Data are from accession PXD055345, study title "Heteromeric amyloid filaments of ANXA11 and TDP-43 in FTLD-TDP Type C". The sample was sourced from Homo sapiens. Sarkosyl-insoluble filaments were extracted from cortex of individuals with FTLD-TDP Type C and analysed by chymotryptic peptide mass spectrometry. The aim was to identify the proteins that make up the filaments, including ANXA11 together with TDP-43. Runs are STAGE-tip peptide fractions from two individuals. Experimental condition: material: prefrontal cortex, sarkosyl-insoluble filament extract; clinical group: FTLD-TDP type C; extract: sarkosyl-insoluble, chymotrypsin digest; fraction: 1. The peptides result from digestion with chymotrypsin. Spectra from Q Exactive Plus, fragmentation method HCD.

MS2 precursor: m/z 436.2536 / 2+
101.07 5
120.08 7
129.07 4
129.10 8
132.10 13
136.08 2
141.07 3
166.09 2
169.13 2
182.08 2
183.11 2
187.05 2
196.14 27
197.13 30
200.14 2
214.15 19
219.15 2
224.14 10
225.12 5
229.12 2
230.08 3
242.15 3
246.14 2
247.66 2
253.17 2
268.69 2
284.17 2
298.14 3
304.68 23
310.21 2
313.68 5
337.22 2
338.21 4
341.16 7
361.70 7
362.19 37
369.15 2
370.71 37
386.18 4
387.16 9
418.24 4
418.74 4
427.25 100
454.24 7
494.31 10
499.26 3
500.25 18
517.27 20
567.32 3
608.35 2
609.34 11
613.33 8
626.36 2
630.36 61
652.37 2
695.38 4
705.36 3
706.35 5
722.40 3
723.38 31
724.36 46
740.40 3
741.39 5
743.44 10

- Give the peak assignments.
    132.10 y1 +L
  246.14 y2 +N
  517.27 y4 +RD
  630.36 y5 +L
  743.44 y6 +L
  242.15 b2 +QL
  626.36 b5 +LRD
  313.68 b5(2+)
  740.40 b6 +N
  370.71 b6(2+)
  229.12 y2-NH3
  499.26 y4-H2O
  500.25 y4-NH3
  613.33 y5-NH3
  224.14 b2-H2O
  225.12 b2-NH3
  337.22 b3-H2O
  338.21 b3-NH3
  494.31 b4-NH3
  247.66 b4-NH3(2+)
  608.35 b5-H2O
  609.34 b5-NH3
  304.68 b5-H2O(2+)
  722.40 b6-H2O
  723.38 b6-NH3
  361.70 b6-H2O(2+)
  362.19 b6-NH3(2+)
  101.07 a1
  214.15 a2
  427.25 precursor-H2O(2+)
  230.08 int(DN)
  386.18 int(RDN)

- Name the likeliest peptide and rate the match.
  1. QLLRDNL (0.99)

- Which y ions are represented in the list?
  y1, y2, y4, y5 and y6.